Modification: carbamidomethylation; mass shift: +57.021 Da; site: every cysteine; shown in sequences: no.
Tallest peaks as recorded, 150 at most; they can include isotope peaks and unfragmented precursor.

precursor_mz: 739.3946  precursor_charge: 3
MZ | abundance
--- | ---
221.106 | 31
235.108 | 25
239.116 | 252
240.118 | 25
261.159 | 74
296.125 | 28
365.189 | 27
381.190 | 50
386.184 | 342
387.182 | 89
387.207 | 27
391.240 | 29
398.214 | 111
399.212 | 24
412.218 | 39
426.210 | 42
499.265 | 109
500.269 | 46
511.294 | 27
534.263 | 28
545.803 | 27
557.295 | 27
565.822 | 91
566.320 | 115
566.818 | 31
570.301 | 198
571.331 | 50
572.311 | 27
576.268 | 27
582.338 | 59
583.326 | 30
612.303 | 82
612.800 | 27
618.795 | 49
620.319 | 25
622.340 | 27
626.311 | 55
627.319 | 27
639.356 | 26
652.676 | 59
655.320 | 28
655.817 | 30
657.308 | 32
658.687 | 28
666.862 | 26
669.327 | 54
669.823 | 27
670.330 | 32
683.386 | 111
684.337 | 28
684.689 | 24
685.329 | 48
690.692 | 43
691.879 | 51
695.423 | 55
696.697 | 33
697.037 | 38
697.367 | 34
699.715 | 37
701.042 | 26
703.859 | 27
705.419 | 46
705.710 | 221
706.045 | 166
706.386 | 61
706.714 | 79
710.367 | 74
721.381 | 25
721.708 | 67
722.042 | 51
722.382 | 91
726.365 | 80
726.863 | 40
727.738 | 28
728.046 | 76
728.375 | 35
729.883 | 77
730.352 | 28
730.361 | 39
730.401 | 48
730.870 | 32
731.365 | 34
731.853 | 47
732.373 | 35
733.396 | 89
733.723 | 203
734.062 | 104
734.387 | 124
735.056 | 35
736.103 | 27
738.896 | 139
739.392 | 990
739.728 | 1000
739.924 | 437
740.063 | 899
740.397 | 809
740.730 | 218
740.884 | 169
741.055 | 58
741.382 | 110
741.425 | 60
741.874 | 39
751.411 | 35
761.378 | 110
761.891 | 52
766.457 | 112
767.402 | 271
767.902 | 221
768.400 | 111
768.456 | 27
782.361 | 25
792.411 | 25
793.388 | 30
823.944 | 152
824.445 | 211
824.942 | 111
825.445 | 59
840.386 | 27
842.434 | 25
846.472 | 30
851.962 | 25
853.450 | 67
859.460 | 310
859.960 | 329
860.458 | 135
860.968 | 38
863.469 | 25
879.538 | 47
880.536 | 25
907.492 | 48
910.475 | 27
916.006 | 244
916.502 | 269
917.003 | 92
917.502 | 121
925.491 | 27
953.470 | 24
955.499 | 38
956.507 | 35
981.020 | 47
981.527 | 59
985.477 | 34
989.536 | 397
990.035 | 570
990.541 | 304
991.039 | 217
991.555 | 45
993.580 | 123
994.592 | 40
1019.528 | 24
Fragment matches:
- 261.159: y2 +NK
- 398.214: y3 +H
- 511.294: y4 +L
- 582.338: y5 +A
- 695.423: y6 +L
- 766.457: y7 +A
- 879.538: y8 +L
- 993.580: y9 +N
- 565.822: y10++ +H
- 666.862: y12++ +AM
- 710.367: y13++ +S
- 767.402: y15++ +GG
- 823.944: y16++ +I
- 859.460: y17++ +A
- 916.006: y18++ +I
- 989.536: y19++ +F
- 705.710: y20+++ +H
- 239.116: b2 +TH
- 386.184: b3 +F
- 499.265: b4 +I
- 570.301: b5 +A
- 683.386: b6 +I
- 399.212: b8++ +GG
- 955.499: b10 +SA
- 612.303: b12++ +MH
- 669.327: b13++ +N
- 761.378: b15++ +LA
- 853.450: b17++ +LA
- 381.190: y3-NH3
- 729.883: y14-H2O++
- 907.492: y18-NH3++
- 981.020: y19-NH3++
- 221.106: b2-H2O
- 733.396: p-H2O+++
- 733.723: p-NH3+++
- 739.392: p+++
- 240.118: b2 iso1
- 500.269: b4 iso1
- 566.320: y10++ iso1
- 566.818: y10++ iso2
- 612.800: b12++ iso1
- 669.823: b13++ iso1
- 670.330: b13++ iso2
- 706.045: y20+++ iso1
- 706.386: y20+++ iso2
- 706.714: y20+++ iso3
- 734.062: p-NH3+++ iso1
- 739.728: p+++ iso1
- 740.063: p+++ iso2
- 740.397: p+++ iso3
- 767.902: y15++ iso1
- 768.400: y15++ iso2
- 824.445: y16++ iso1
- 824.942: y16++ iso2
- 825.445: y16++ iso3
- 859.960: y17++ iso1
- 860.458: y17++ iso2
- 880.536: y8 iso1
- 916.502: y18++ iso1
- 917.003: y18++ iso2
- 917.502: y18++ iso3
- 956.507: b10 iso1
- 981.527: y19-NH3++ iso1
- 990.035: y19++ iso1
- 990.541: y19++ iso2
- 991.039: y19++ iso3
- 994.592: y9 iso1
Sequence: THFIAIGGSAMHNLALALHNK
Reliability: firm, 99%
Calculated mass: 2215.1684 Da
Explained intensity: 74%
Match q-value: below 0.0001

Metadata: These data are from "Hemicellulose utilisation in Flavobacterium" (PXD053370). In terms of species, the sample is from Flavobacterium sp. F52. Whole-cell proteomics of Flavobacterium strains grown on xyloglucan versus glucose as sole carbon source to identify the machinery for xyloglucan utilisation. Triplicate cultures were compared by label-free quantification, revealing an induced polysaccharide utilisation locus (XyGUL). Recorded for this sample: strain: DSM2064 (UW101); material: whole cells; medium: minimal A medium with xyloglucan. Protein cleavage by trypsin. Tandem mass spectra were obtained on Orbitrap Fusion.